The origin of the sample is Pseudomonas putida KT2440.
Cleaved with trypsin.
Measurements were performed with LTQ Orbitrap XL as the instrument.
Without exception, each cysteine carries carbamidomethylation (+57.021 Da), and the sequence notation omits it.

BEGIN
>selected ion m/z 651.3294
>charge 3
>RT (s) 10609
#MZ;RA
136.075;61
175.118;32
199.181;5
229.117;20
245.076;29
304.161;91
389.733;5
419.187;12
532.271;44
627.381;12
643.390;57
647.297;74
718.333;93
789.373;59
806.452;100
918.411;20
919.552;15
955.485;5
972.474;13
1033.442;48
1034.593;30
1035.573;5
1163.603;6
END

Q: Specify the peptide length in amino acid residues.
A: The peptide is 16 residues long.

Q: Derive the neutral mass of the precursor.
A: 1950.966 Da; that is (m/z − 1.00728) times 3.

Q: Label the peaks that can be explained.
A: y1 (175.118) | y2 (304.161) | y3 (419.187) | y4 (532.271) | y5 (647.297) | y6 (718.333) | y7 (789.373) | y8 (918.411) | y9 (1033.442) | b5 (643.390) | b6 (806.452) | b9 (1163.603) | internal-LD (229.117) | internal-DE (245.076) | Imm-Y (136.075)

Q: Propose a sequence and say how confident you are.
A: IRLPYYLDEAADIDER
ID confidence: 99%

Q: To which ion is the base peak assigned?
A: The annotation at m/z 806.452 is b6, which stands for the first 6 residues (IRLPYY), charge 1+.

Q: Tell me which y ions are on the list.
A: y1, y2, y3, y4, y5, y6, y7, y8 and y9.